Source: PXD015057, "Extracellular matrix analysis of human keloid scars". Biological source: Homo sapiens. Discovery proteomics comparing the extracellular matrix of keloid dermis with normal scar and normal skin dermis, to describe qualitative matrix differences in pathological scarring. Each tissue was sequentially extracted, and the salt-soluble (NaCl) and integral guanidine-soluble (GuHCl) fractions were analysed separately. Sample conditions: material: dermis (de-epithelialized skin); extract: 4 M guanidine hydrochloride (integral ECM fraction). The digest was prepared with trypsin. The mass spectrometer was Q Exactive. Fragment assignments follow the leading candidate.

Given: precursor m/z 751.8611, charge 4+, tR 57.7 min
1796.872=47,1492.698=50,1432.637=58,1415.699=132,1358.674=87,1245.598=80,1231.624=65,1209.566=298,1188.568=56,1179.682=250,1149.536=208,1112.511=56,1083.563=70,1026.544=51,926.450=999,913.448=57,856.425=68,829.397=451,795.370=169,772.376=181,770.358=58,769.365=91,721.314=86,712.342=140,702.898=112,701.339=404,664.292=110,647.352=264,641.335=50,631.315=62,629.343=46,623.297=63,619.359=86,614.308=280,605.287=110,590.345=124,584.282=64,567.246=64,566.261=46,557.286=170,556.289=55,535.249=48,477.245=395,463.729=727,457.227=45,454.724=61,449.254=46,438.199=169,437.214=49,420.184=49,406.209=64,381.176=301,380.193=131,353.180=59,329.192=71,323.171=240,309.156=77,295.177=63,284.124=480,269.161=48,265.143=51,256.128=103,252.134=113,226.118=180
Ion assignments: 329.19: y3+; 557.29: y5+; 614.31: y6+; 701.34: y7+; 772.38: y8+; 829.40: y9+; 926.45: y10+; 463.73: y10++; 1112.51: y12+; 1209.57: y13+; 605.29: y13++; 795.37: y17++; 647.35: b8+; 1026.54: b12+; 1083.56: b13+; 1358.67: b15+; 1415.70: b16+; 454.72: y10-H2O++; 629.34: b8-H2O+; 619.36: a8+; 226.12: internal-PQ; 252.13: internal-PGP; 284.12: internal-PGE; 309.16: internal-GPPG; 323.17: internal-PPGA; 380.19: internal-PGPQ; 381.18: internal-PPGE; 406.21: internal-PGPPG; 437.21: internal-PGPQG; 438.20: internal-PGEPG; 477.25: internal-PGPPGA; 535.25: internal-PPGEPG; 584.28: internal-PGPQGF
Best hit: GLPGPPGAPGPQGFQGPPGEPGEPGASGPMGPR
Match confidence: strong
Monoisotopic mass: 3003.4297 Da; Bond coverage: 14 of 32; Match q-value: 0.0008; From protein: Collagen alpha-1(I) chain (COL1A1, P02452); Organism: Homo sapiens; Residues whose order the peaks leave open: G1-A8, P9-Q12, F14-Q15, P17-E20, G22-E23, P29-M30, G31-R33